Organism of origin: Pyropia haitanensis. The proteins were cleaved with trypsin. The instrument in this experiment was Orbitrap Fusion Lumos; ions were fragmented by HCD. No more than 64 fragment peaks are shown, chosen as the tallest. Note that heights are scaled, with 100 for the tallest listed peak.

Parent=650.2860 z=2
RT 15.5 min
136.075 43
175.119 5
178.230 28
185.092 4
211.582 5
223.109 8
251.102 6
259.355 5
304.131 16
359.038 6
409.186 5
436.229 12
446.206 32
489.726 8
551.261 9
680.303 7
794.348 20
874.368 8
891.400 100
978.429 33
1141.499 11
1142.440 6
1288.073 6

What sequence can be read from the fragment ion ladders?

Precursor at m/z 650.2860 and 2+, hence neutral mass 1298.557 Da.

y ladder, starting at 19.018 for water plus a proton, read from the C-terminus:
y1 175.119: +156.101 = R
y3 436.229: +261.110 = perhaps F + N (order unknown)
y4 551.261: +115.032 = D
y5 680.303: +129.042 = E
y6 794.348: +114.045 = N
y7 891.400: +97.052 = P
y8 978.429: +87.029 = S
y9 1141.499: +163.070 = Y
From the last y ion to the intact peptide (MH+): 158.07 = perhaps A + S, or G + T (order unknown)

Together the steps give [158.07 Da]YSPNED[261.110 Da]R, with each open stretch written as its mass.

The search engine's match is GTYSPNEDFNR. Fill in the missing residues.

158.07 Da is GT, whose residues add up to 158.069.
261.110 Da is FN, whose residues add up to 261.111.
The peptide's calculated mass is 1298.553 Da.

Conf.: secure, 99%
Labelled peaks:
136.075 → immonium Y
175.119 → y1+
185.092 → int SP
223.109 → int YS-CO
251.102 → int YS
304.131 → b3-H2O+
436.229 → y3+
446.206 → y7++
489.726 → y8++
551.261 → y4+
680.303 → y5+
794.348 → y6+
874.368 → y7-NH3+
891.400 → y7+
978.429 → y8+
1141.499 → y9+